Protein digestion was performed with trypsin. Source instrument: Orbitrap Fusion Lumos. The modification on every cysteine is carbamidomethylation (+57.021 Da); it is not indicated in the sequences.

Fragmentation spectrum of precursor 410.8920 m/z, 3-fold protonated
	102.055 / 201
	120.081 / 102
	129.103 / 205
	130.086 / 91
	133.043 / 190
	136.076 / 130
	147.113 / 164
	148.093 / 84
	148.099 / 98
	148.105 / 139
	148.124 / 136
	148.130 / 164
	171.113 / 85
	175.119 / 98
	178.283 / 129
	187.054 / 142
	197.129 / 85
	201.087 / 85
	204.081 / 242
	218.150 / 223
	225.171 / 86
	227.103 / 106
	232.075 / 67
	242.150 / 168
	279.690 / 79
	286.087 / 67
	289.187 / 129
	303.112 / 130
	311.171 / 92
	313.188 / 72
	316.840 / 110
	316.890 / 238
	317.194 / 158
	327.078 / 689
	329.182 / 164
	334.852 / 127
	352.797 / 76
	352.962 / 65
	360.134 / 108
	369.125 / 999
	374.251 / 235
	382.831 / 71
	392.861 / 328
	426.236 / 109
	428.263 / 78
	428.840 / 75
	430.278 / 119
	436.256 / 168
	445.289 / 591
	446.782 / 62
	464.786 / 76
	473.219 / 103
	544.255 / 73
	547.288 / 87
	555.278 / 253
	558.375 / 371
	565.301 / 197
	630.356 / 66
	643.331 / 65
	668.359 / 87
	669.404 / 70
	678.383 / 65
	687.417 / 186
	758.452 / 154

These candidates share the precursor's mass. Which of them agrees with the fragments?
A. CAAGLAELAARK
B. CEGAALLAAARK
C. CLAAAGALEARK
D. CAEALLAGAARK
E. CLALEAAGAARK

It's A: CAAGLAELAARK. A count of matched b and y ions gives 13 for A, 3 for B, 4 for C, 4 for D and 3 for E.

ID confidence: 99%
Fragment ions:
- 102.055: E immonium
- 129.103: y1-H2O+
- 130.086: y1-NH3+
- 133.043: a1+
- 147.113: y1+
- 204.081: a2+
- 232.075: b2+
- 242.150: int AGL
- 279.690: y5++
- 303.112: b3+
- 313.188: int AAGL
- 360.134: b4+
- 374.251: y3+
- 428.263: y4-NH3+
- 445.289: y4+
- 464.786: y9++
- 473.219: b5+
- 544.255: b6+
- 558.375: y5+
- 669.404: y6-H2O+
- 687.417: y6+
- 758.452: y7+